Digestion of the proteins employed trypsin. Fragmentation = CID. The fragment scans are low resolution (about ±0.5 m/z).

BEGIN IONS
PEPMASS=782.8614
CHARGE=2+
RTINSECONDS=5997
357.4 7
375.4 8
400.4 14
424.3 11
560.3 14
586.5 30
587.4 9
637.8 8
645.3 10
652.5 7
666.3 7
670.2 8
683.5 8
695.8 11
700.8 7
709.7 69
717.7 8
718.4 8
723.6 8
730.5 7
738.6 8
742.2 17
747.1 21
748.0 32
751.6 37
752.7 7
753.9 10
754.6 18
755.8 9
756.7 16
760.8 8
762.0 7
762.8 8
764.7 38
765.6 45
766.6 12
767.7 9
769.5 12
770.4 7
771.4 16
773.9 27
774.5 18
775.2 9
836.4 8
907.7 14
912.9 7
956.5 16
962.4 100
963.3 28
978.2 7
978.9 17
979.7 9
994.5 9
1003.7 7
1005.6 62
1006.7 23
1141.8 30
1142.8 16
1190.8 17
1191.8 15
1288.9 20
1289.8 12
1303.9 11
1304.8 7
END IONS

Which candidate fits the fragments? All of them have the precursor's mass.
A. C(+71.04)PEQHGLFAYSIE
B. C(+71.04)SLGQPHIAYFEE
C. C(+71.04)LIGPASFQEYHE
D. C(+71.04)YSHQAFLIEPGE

Option B. Matches among the b and y ions: 7 for A, 16 for B, 2 for C and 4 for D.

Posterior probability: 90%
Fragment annotation:
b3-H2O: 357.4
b3: 375.4
y3: 424.3
b5: 560.3
y4: 587.4
y11++: 652.5
b12++: 709.7
y6: 771.4
precursor-H2O++: 773.9
b8: 907.7
y8: 1005.6
y8 isotope: 1006.7
b10: 1141.8
b10 isotope: 1142.8
y10: 1190.8
y10 isotope: 1191.8
b11: 1288.9
b11 isotope: 1289.8
y11: 1303.9
y11 isotope: 1304.8